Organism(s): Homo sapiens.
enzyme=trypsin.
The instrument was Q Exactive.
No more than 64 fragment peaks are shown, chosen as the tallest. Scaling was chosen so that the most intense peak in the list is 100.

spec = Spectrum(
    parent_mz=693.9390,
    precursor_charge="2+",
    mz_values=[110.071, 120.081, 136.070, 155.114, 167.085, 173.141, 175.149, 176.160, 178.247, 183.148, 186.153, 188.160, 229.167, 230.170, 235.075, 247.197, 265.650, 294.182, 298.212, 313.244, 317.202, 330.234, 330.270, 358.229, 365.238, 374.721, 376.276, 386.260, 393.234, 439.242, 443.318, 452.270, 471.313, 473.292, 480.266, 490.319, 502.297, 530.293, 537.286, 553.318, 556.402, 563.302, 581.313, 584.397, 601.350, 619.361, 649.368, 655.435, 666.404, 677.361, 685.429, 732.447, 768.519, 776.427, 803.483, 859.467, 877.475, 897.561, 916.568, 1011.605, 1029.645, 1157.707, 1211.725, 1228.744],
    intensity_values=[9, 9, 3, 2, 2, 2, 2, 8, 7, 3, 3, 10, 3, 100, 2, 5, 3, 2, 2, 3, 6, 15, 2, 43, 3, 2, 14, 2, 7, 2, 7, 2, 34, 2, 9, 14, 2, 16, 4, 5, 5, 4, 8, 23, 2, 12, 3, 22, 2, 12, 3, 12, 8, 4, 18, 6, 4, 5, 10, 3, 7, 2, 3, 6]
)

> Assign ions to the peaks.
376.276 = y1+ +K(tmt) | 490.319 = y2+ +N | 619.361 = y3+ +E | 732.447 = y4+ +L | 803.483 = y5+ +A | 916.568 = y6+ +I | 1029.645 = y7+ +L | 358.229 = b1+ +(tmt)-Q | 471.313 = b2+ +L | 584.397 = b3+ +I | 655.435 = b4+ +A | 768.519 = b5+ +L | 897.561 = b6+ +E | 1011.605 = b7+ +N | 473.292 = y2-NH3+ | 601.350 = y3-H2O+ | 330.234 = a1+ | 443.318 = a2+ | 556.402 = a3+ | 685.429 = parent-NH3++ | 298.212 = internal LIA | 230.170 = intact tag

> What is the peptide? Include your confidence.
(tmt)-QLIALENK(tmt)
P(correct): 99%